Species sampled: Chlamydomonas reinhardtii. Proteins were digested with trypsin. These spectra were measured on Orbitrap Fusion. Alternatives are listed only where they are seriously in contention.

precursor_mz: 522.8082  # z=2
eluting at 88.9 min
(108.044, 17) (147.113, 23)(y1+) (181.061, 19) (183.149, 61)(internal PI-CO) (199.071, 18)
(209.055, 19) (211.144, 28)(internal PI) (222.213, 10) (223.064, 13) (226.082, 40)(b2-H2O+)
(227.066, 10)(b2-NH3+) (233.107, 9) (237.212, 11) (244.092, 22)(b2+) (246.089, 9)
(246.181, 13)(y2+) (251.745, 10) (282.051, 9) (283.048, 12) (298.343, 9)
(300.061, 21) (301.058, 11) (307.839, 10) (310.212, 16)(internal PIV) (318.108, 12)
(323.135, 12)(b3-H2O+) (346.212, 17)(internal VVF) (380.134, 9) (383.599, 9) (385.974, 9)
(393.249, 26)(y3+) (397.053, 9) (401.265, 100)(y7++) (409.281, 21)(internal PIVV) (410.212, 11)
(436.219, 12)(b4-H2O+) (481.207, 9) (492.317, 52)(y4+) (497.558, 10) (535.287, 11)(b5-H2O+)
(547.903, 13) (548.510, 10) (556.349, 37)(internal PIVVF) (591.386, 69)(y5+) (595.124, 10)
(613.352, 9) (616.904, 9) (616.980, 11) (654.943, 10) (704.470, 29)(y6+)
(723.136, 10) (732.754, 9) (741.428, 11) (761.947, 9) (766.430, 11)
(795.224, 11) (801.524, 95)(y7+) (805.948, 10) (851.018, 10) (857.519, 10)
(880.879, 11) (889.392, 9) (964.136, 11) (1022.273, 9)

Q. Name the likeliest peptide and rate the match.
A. ENPIVVFVK
Probability correct: 99%
Other contenders: none

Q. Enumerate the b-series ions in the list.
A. b2.

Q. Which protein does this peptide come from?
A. Uncharacterized protein (CHLRE_01g047800v5, A8HN52), residues 183 to 191.

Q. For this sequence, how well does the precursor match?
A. Expected m/z 522.8080; deviation +0.3 ppm.